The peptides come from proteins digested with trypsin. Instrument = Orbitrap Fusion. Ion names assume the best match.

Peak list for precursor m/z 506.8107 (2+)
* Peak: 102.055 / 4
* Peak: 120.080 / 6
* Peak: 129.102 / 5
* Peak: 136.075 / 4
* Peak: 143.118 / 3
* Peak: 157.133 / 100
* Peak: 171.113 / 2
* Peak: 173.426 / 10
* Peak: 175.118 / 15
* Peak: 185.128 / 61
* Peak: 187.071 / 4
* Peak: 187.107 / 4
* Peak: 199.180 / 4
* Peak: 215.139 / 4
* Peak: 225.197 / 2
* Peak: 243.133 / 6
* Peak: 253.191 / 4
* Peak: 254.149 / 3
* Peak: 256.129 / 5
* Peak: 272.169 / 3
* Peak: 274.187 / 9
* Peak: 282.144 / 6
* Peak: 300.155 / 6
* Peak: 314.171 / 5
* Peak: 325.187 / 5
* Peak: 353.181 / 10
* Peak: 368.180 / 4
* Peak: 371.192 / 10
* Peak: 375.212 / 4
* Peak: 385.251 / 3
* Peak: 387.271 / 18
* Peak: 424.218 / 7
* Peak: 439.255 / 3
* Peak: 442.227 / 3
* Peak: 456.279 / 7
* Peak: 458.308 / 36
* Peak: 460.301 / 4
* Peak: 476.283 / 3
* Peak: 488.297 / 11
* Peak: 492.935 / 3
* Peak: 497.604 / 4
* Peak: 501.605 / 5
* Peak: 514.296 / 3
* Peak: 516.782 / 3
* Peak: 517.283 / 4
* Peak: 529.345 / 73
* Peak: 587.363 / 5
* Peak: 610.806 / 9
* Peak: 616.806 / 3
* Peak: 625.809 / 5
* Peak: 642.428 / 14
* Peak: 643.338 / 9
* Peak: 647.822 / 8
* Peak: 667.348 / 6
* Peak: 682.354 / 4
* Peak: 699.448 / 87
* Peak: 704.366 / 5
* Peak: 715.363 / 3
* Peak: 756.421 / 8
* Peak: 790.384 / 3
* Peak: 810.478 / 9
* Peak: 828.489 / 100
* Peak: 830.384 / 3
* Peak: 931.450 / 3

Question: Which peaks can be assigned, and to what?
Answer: y1 175.118, y2 274.187, y3 387.271, y4 458.308, y5 529.345, y6 642.428, y7 699.448, y8 828.489, b2 185.128, b3 314.171, b4 371.192, y8-H2O 810.478, b4-H2O 353.181, a2 157.133, int. GL-CO 143.118, int. GL 171.113, int. EG 187.071, int. LE-CO 215.139, int. LE 243.133, int. LEG-H2O 282.144, int. LEG 300.155, Imm-E 102.055

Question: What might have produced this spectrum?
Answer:
#1 ALEGLAALVR - 99%

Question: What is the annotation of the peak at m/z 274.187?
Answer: It is y2 at m/z 274.187: the last 2 residues (VR), charge 1+.

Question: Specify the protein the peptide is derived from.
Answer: Xanthine phosphoribosyltransferase (xpt, A0AA41FD17, Enterocloster citroniae), residues 132 to 141 (shared; other genes: 1).

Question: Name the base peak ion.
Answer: The signal at m/z 828.489 corresponds to y8, namely the last 8 residues (EGLAALVR), charge 1+.

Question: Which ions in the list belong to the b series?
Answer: b2, b3 and b4.